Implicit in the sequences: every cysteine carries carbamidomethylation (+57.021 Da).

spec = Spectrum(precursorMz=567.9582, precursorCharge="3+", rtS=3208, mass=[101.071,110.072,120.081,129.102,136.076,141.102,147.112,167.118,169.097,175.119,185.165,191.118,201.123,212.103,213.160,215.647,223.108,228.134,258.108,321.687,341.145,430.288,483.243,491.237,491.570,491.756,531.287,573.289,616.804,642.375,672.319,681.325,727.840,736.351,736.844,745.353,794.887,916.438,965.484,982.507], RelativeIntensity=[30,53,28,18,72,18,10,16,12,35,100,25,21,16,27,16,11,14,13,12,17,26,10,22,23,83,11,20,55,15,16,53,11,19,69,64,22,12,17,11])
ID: IVQESYPNEPDVRR
Est. probability: 99%
Modified residues: none
Monoisotopic mass: 1700.8482 Da
Share of listed intensity explained: 73%
Source protein: AAEL001153-PA (AaeL_AAEL001153, Q17LZ7)
Location: 45-58
Protein's organism: Aedes aegypti
Fragment assignments:
- y1, 175.12
- y3, 430.29
- y3²⁺, 215.65
- y5²⁺, 321.69
- y8, 982.51
- y8²⁺, 491.76
- y9²⁺, 573.29
- y10²⁺, 616.80
- y11²⁺, 681.33
- y12²⁺, 745.35
- y13²⁺, 794.89
- b2, 213.16
- y8-NH3, 965.48
- y8-NH3²⁺, 483.24
- y11-H2O²⁺, 672.32
- y12-H2O²⁺, 736.35
- y12-NH3²⁺, 736.84
- a2, 185.17
- int(PN), 212.10
- int(VQ), 228.13
- int(QE), 258.11
- int(PNE), 341.15
- Q immonium, 101.07
- Y immonium, 136.08

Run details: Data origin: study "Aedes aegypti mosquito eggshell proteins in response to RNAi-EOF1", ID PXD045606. Taxon: Aedes aegypti aegypti. Recorded for this sample: material: eggshell from mature ovarian follicles; extract: 6 M guanidine hydrochloride extraction, gel band; time: 4 days after blood meal. The enzyme used for digestion was trypsin. Analysis was carried out on Q Exactive Plus.